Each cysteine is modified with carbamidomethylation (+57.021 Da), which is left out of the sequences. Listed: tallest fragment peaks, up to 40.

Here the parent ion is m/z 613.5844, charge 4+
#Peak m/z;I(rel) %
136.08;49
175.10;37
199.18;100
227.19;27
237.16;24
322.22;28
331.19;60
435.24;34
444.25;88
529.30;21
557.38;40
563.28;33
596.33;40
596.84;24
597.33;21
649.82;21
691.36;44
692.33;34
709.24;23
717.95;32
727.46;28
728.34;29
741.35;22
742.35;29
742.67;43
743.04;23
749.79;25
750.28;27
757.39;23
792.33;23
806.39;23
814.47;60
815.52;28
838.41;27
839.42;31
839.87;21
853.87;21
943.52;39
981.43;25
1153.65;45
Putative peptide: LITYGLLAGDKDPIESIGLIGVR + a calcium ion in place of two protons (+37.947 Da) (site open) (prob. 0.90)
Taxon: Trichodesmium erythraeum
Peak identities:
| m/z | ion |
|---|---|
| 136.08 | Y immonium |
| 175.10 | y1 |
| 199.18 | a2 |
| 227.19 | b2 |
| 331.19 | y3 |
| 444.25 | y4 |
| 529.30 | y10^2 |
| 557.38 | y5 |
| 596.33 | y6-H2O |
| 649.82 | b12^2 |
| 727.46 | y7 |
| 742.67 | y21^3 |
| 757.39 | b7-NH3 |
| 814.47 | y8 |
| 815.52 | y8+i |
| 839.42 | y16^2 |
| 853.87 | b16-H2O^2 |
| 943.52 | y9 |
| 981.43 | y19^2 |
| 1153.65 | y11 |

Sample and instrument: Sample origin: Trichodesmium erythraeum IMS101. Conditions of this sample: strain: IMS101. Protease for the digest: trypsin. Instrument: Orbitrap Fusion. Fragment m/z values are accurate only to about 0.5.